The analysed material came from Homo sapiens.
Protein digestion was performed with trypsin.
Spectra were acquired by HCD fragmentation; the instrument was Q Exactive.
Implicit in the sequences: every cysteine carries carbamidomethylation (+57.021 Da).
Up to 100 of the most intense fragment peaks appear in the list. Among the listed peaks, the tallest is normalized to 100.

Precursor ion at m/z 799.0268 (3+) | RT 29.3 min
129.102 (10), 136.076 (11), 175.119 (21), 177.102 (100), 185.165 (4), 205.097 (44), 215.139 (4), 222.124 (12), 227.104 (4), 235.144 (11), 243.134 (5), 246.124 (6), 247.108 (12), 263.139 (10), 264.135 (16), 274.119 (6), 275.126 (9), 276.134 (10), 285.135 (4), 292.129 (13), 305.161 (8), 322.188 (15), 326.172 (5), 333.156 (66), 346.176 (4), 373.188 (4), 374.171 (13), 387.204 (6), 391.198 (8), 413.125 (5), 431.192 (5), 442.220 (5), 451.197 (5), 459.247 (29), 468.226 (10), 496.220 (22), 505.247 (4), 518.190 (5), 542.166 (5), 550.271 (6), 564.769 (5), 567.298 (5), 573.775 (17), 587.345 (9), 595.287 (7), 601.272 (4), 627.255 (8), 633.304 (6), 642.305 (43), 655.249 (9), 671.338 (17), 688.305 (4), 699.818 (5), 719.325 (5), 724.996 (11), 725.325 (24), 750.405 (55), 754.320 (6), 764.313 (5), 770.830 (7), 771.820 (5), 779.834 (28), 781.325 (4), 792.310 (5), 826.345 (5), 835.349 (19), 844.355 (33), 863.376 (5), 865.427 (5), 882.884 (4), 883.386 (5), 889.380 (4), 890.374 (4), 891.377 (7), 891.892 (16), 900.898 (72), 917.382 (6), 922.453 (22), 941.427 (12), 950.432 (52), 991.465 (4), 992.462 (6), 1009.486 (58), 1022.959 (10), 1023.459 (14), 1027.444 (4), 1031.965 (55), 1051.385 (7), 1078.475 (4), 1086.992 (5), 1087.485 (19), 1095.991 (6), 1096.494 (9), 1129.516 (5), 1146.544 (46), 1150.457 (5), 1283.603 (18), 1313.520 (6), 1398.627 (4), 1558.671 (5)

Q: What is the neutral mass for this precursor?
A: 2394.059 Da, obtained as 3 × (m/z − 1.00728).

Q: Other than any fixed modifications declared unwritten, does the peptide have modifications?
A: Negative.

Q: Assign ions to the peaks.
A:
177.102	a2
900.898	y14++
333.156	b3
1009.486	y8
1031.965	y16++
750.405	y5
950.432	y15++
1146.544	y9
205.097	b2
642.305	y10++
844.355	y13++
459.247	y3
779.834	y12++
922.453	y7
496.220	b4
175.119	y1
1087.485	y17-NH3++
835.349	y13-H2O++
1283.603	y10
573.775	y9++
891.892	y14-H2O++
264.135	internal-QY-CO
322.188	y2
1023.459	y16-NH3++
292.129	internal-QY
941.427	y15-H2O++
136.076	imm(Y)
235.144	internal-YV-CO
263.139	internal-YV
468.226	a4
276.134	internal-FQ
1022.959	y16-H2O++
587.345	y4
1096.494	y17++ M+1
275.126	internal-HH
391.198	internal-QYV
305.161	a3
770.830	y12-H2O++
595.287	b5
992.462	y8-NH3
633.304	y10-H2O++
1095.991	y17++
518.190	internal-LECD
699.818	y11++
865.427	y6
564.769	y9-H2O++
442.220	y3-NH3
413.125	internal-CDH
243.134	internal-LE
1086.992	y17-H2O++
1129.516	y9-NH3
1558.671	y12
542.166	internal-ECDH
215.139	internal-LE-CO
285.135	internal-HF
1398.627	y11
505.247	y8++

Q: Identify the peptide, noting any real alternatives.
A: GFQYVLECDHHSGDYKHFR - 99%